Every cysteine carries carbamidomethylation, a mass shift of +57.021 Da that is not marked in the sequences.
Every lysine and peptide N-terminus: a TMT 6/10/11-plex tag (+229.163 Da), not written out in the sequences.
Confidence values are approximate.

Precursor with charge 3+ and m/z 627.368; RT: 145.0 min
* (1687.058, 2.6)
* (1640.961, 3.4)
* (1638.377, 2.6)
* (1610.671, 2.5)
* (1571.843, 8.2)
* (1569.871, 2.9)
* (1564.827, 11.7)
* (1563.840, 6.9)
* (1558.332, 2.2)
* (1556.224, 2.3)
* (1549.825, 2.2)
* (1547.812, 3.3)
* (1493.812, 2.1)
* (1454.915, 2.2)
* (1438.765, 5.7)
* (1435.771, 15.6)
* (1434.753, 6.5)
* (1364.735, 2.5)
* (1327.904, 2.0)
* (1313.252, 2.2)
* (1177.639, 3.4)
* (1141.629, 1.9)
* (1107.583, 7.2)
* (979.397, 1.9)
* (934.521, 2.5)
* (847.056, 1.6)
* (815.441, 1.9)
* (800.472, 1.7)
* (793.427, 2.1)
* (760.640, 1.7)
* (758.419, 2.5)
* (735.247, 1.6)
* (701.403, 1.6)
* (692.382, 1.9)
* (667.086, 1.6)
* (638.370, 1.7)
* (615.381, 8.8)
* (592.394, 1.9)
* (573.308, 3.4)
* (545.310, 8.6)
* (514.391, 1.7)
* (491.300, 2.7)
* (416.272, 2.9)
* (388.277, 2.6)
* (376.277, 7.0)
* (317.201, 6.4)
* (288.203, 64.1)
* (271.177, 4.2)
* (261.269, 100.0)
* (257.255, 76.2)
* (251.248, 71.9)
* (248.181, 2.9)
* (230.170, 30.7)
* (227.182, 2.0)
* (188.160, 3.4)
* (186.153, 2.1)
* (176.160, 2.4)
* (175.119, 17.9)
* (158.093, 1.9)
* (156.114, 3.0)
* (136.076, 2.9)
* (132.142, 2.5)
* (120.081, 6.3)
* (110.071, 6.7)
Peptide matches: {"SVEFTKDVLDLR": "high, 99%"}
PTMs: only the fixed ones | Elemental formula: C79[13C]8H144N18[15N]2O25 | Monoisotopic mass: 1879.0821 Da | Share of listed intensity explained: 28% | Organism: Mytilus galloprovincialis | Observed mass: 1879.082 Da
Matched peaks: imm(F) 120.081, y1-NH3 158.093, y1 175.119, intact tag 230.170, y2-NH3 271.177, y2 288.203, b1 317.201, a2 388.277, b2 416.272, b3 545.310, y5 615.381, b4 692.382, b5 793.427

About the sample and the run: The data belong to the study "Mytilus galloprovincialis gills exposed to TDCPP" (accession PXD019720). The sample was obtained from Mytilus galloprovincialis. Conditions of this sample: run type: fraction series; material: gills; mixed conditions: control, solvent control (acetone) and TDCPP 10 µg/L at 7 and 28 days; extract: high pH reversed-phase peptide fraction; fraction: fraction 6. The sample was digested using trypsin. What were the spectra measured on? LTQ Orbitrap Elite.